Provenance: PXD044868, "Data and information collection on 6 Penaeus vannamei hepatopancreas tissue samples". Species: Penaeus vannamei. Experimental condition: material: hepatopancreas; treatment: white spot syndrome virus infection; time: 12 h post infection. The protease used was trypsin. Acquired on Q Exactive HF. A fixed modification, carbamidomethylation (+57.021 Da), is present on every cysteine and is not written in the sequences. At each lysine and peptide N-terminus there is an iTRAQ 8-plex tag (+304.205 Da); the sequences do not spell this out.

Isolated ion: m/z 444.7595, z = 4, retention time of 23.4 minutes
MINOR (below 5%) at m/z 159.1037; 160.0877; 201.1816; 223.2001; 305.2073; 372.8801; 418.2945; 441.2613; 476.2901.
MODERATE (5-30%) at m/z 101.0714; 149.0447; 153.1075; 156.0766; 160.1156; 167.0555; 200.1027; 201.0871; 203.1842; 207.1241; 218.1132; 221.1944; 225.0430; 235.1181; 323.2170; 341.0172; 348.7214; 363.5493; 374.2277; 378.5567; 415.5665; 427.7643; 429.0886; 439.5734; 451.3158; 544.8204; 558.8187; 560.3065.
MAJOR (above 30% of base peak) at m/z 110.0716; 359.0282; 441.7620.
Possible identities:
1. HSEIQQANLK 60%
2. another sequence or form 40%
Precursor neutral mass: 1775.009 Da
Marked peaks: 451.3158 -> y1; 101.0714 -> immonium Q; 110.0716 -> immonium H